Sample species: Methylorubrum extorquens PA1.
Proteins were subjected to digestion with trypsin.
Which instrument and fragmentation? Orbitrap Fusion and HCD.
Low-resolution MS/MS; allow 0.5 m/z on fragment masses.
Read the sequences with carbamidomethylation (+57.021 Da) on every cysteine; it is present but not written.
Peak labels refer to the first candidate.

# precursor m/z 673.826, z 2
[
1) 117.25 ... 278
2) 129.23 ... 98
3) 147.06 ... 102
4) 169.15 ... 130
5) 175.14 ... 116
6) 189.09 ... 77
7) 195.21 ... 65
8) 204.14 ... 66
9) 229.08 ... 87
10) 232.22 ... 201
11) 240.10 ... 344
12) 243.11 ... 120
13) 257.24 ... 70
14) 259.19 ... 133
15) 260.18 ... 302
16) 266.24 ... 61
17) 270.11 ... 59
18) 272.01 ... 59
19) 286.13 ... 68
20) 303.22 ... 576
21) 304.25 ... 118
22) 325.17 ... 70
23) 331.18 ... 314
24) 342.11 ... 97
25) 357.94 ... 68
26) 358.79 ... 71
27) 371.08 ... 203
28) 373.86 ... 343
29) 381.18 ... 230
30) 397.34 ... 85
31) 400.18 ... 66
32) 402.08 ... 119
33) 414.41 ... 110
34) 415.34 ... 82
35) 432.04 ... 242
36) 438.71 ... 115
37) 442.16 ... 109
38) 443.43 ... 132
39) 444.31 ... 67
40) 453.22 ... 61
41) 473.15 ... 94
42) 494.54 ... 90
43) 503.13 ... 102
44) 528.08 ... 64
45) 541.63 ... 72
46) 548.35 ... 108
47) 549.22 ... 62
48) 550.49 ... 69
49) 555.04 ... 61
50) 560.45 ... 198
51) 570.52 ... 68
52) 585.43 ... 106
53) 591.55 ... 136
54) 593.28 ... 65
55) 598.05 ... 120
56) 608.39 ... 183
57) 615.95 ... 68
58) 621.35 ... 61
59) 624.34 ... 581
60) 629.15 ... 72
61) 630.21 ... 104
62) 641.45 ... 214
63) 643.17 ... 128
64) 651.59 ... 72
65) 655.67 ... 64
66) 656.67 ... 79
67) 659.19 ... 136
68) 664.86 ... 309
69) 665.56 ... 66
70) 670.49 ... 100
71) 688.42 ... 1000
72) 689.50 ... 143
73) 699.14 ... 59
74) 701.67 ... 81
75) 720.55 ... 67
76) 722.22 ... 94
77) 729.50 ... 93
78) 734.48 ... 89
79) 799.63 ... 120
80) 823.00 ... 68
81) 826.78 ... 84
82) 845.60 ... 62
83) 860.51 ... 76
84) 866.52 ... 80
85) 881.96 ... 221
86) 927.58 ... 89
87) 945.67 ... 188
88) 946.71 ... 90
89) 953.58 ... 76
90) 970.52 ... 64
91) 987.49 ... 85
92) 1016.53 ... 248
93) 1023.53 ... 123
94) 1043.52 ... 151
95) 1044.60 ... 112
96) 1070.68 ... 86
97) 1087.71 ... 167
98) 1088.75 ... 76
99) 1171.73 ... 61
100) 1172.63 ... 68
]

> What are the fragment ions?
- y(1)-H2O+, 129.23
- y(1)+, 147.06
- a(2)+, 232.22
- b(2)+, 260.18
- a(3)+, 303.22
- b(3)+, 331.18
- y(3)+, 381.18
- b(4)+, 402.08
- y(11)++, 624.34
- b(6)+, 659.19
- prec-H2O++, 664.86
- y(6)+, 688.42
- y(6)+ iso1, 689.50
- y(9)+, 1016.53
- y(10)+, 1087.71
- y(10)+ iso1, 1088.75
- a(11)+, 1172.63

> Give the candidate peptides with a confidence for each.
- VCAAEQPPLSM[+15.9949]K (prob. 99%)

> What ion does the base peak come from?
The ion y(6)+ gives the peak at m/z 688.42; it corresponds to the last 6 residues (PPLSMK), charge 1+.